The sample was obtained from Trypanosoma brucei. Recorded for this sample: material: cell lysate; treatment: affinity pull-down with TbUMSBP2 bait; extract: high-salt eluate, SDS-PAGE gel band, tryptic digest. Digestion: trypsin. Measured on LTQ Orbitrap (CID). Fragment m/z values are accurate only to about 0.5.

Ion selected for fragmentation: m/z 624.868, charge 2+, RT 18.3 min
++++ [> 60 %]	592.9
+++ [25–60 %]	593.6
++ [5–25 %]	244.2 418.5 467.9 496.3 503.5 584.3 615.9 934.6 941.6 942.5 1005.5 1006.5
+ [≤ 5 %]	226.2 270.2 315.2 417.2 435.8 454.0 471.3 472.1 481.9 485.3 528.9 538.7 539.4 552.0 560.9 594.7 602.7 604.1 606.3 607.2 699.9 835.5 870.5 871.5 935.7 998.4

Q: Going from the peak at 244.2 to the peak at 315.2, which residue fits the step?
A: Spacing 71.0 -> alanine (A), residue mass 71.0.

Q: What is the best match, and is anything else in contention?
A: LRM[+15.9949]PIHAVAPK
Probability: 99%

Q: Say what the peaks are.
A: y_2-H2O 226.2 | y_2 244.2 | y_3 315.2 | b_3 417.2 | b_8²⁺ 467.9 | y_5 485.3 | b_4-H2O 496.3 | b_9²⁺ 503.5 | p-H2O²⁺ 615.9 | b_7 835.5 | b_8 934.6 | b_8 M+1 935.7 | b_9 1005.5 | b_9 M+1 1006.5

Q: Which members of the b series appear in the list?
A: b3, b7, b8 and b9.